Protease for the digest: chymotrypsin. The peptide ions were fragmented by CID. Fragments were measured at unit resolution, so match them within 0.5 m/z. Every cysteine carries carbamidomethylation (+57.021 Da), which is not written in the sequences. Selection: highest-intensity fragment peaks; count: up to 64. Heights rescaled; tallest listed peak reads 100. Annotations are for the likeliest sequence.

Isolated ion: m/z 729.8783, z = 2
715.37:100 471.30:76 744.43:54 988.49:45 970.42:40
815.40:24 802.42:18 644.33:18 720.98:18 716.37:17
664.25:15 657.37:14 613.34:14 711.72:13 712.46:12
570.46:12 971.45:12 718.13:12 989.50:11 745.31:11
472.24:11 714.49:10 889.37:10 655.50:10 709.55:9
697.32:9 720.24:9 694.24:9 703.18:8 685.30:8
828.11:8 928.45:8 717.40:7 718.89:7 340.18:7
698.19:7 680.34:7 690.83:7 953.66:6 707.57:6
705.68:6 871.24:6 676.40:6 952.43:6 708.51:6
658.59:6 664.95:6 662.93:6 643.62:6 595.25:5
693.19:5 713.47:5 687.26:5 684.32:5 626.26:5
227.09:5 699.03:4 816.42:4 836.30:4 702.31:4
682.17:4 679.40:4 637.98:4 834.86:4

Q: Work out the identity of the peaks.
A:
471.30: y4
570.46: y5 +V
657.37: y6 +S
744.43: y7 +S
815.40: y8 +A
644.33: b5
715.37: b6 +A
802.42: b7 +S
889.37: b8 +S
988.49: b9 +V
626.26: b5-H2O
697.32: b6-H2O
970.42: b9-H2O
720.98: p-H2O^2
472.24: y4 M+1
716.37: b6 M+1
745.31: y7 M+1
816.42: y8 M+1
989.50: b9 M+1

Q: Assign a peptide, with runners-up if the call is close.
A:
1) SWEQLASSVPEIL (very high)

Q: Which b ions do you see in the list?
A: b5, b6, b7, b8 and b9.

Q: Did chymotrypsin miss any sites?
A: 2, on the C-terminal side of W2 and L5.

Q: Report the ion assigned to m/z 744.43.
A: Identity of m/z 744.43: y7 - the last 7 residues (SSVPEIL), charge 1+.

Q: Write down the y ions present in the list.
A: y4, y5, y6, y7 and y8.